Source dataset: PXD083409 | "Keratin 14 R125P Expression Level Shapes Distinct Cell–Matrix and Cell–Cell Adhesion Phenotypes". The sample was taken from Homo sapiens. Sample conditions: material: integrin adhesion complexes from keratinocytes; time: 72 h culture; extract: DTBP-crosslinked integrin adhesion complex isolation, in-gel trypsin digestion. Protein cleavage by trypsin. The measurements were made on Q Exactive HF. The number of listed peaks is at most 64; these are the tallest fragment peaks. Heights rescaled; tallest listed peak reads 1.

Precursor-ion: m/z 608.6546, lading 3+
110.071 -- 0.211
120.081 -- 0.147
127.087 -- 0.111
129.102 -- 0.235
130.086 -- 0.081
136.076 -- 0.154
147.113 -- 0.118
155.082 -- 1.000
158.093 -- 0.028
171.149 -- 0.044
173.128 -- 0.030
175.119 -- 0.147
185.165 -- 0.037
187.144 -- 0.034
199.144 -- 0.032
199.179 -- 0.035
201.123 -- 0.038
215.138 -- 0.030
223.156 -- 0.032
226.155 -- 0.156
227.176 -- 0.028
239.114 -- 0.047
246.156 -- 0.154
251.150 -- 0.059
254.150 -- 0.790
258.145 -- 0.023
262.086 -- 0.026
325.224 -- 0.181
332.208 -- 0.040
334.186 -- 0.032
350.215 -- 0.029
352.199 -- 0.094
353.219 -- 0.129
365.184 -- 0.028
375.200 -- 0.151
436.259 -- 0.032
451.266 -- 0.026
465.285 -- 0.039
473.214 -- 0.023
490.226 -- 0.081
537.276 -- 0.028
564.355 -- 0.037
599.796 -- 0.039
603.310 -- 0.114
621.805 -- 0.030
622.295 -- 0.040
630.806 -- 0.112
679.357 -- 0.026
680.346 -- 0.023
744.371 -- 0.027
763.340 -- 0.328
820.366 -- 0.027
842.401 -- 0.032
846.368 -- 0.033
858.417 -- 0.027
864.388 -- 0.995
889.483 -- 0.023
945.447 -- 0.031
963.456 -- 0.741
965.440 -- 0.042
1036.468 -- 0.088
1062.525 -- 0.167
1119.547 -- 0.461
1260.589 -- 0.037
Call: ITHLVPGTFNHLESMK (90%)
Modified residues: none | Elemental formula: C82H130N22O23S | Calculated mass: 1822.9400 Da | Precursor mass error: +1.1 ppm | Share of listed intensity explained: 17% | Cleavages seen: 8 of 15 | Order not fixed by the main ion series: I1-T2, P6-F9, H11-E13, S14-M15
Fragment annotation:
110.071 Imm-H
120.081 Imm-F
129.102 y1-H2O
130.086 y1-NH3
147.113 y1
187.144 a2
215.138 b2
334.186 b3-H2O
352.199 b3
365.184 y3
465.285 b4
537.276 y14(3+)
564.355 b5
621.805 y11-H2O(2+)
622.295 y11-NH3(2+)
630.806 y11(2+)
680.346 y12(2+)
744.371 y6
858.417 y7
1260.589 y11